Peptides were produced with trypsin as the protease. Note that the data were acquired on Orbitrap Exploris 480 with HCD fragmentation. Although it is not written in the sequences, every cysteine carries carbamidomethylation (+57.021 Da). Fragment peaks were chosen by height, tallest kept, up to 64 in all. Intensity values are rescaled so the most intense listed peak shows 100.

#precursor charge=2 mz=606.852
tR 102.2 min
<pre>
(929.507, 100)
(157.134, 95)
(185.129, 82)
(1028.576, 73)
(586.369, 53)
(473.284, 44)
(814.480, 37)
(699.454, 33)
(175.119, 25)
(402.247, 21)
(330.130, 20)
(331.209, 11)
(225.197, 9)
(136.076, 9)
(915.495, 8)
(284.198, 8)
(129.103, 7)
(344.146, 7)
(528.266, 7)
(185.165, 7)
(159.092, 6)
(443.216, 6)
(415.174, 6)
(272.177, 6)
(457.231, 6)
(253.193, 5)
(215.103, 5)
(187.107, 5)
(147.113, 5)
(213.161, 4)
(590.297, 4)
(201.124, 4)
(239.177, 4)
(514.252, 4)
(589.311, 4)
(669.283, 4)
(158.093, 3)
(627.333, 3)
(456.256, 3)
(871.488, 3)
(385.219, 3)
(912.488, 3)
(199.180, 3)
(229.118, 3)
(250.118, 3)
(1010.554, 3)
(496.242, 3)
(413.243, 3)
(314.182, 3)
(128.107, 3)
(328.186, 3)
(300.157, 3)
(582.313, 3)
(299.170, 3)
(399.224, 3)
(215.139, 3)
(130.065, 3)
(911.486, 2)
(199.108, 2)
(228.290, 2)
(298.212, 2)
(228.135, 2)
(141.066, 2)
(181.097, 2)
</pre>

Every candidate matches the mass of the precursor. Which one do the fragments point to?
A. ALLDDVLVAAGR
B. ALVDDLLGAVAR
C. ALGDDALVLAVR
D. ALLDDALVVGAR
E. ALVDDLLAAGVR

Choice E, ALVDDLLAAGVR.

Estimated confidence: almost certain
Labelled peaks:
| m/z | ion |
|---|---|
| 929.507 | y9 |
| 157.134 | a2 |
| 185.129 | b2 |
| 1028.576 | y10 |
| 586.369 | y6 |
| 473.284 | y5 |
| 814.480 | y8 |
| 699.454 | y7 |
| 175.119 | y1 |
| 402.247 | y4 |
| 330.130 | internal VDD |
| 331.209 | y3 |
| 284.198 | b3 |
| 344.146 | internal DDL |
| 185.165 | internal LV-CO |
| 443.216 | internal LVDD |
| 457.231 | internal DDLL |
| 215.103 | internal VD |
| 187.107 | internal VD-CO |
| 213.161 | internal LV |
| 201.124 | internal DL-CO |
| 514.252 | b5 |
| 158.093 | y1-NH3 |
| 627.333 | b6 |
| 456.256 | y5-NH3 |
| 385.219 | y4-NH3 |
| 912.488 | y9-NH3 |
| 229.118 | internal DL |
| 496.242 | b5-H2O |
| 413.243 | internal DLLA |
| 314.182 | y3-NH3 |
| 328.186 | internal LVD |
| 299.170 | internal AAGV |
| 399.224 | b4 |
| 298.212 | internal LLA |
| 228.135 | internal AGV |